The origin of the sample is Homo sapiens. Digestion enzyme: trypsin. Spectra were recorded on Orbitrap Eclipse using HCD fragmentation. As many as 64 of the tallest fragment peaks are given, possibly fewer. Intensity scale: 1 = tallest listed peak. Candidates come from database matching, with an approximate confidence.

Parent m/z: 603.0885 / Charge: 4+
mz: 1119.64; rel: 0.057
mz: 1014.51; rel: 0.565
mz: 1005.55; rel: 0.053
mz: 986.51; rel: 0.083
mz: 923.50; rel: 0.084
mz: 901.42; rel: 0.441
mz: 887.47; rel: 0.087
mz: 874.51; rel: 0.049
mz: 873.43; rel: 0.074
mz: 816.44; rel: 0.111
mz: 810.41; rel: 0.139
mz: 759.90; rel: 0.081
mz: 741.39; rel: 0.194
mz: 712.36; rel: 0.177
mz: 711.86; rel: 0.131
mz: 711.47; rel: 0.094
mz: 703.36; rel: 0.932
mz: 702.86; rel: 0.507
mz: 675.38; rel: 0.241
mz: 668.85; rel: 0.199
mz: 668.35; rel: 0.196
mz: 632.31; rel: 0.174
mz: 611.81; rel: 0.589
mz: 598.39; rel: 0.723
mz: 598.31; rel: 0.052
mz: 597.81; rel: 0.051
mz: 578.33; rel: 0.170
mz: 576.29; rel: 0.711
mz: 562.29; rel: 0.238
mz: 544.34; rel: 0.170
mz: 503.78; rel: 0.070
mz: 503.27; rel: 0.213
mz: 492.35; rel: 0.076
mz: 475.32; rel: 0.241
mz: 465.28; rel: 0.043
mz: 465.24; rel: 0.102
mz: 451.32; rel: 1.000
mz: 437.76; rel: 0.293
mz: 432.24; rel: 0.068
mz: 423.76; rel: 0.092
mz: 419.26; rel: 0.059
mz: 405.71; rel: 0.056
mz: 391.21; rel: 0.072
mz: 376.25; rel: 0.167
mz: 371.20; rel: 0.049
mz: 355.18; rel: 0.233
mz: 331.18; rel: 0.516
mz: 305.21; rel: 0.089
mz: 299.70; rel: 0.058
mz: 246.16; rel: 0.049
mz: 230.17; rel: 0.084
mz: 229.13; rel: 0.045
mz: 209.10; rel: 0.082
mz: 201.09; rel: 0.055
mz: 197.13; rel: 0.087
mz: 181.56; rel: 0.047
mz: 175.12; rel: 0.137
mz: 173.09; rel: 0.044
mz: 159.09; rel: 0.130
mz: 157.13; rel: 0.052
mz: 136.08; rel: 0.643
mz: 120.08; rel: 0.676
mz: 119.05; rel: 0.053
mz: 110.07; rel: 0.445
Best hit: [+304.2071]-C[+57.0215]IYC[+57.0215]IHALSLYLFK[+304.2071]
ID confidence: 99%
Other possibilities: none in contention
Elemental formula: C101[13C]14H179N21[15N]4O26S2 | Calculated monoisotopic mass: 2408.3246 Da | Mass error: +0.1 ppm | Intensity explained: 59% | Source protein: Ras GTPase-activating-like protein IQGAP1 (IQGAP1, P46940) | Protein's organism: Homo sapiens | Stretches of unproven order: L10-Y11
Assignments:
451.32 → y1+
598.39 → y2+
576.29 → b6++
120.08 → imm(F)
136.08 → imm(Y)
611.81 → b7++
1014.51 → b5+
702.86 → b9-H2O++
110.07 → imm(H)
901.42 → b4+
668.85 → b8++ 13C
668.35 → b8++
741.39 → b3+
712.36 → b9++ 13C
578.33 → b2+
711.86 → b9++
465.24 → b1+
711.47 → y3+
305.21 → tag ion
986.51 → a5+
209.10 → internal HA
873.43 → a4+
299.70 → y2++